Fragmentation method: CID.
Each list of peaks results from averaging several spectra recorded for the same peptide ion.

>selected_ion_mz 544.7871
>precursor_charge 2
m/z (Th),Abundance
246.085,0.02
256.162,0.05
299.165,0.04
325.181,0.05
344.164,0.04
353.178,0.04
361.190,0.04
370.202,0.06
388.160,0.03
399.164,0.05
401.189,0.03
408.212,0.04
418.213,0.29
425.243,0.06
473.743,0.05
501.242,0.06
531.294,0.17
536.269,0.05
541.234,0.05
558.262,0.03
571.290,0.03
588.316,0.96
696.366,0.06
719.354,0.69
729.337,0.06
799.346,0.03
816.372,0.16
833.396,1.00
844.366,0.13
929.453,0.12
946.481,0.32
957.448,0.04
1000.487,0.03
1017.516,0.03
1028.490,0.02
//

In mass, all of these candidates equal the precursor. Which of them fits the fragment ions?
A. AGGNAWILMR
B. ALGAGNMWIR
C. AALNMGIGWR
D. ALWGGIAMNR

C (AALNMGIGWR). The b and y ion matches total 1 for A, 3 for B, 13 for C and 1 for D.

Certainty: 99%
Peaks accounted for: 246.09: internal NM; 256.16: b3; 299.17: internal ALN; 344.16: y2-NH3; 353.18: b4-NH3; 361.19: y2; 370.20: b4; 401.19: y3-NH3; 418.21: y3; 473.74: y8++; 501.24: b5; 531.29: y4; 536.27: prec-NH3++; 541.23: b6-NH3; 558.26: b6; 571.29: y5-NH3; 588.32: y5; 719.35: y6; 816.37: y7-NH3; 833.40: y7; 929.45: y8-NH3; 946.48: y8; 1000.49: y9-NH3; 1017.52: y9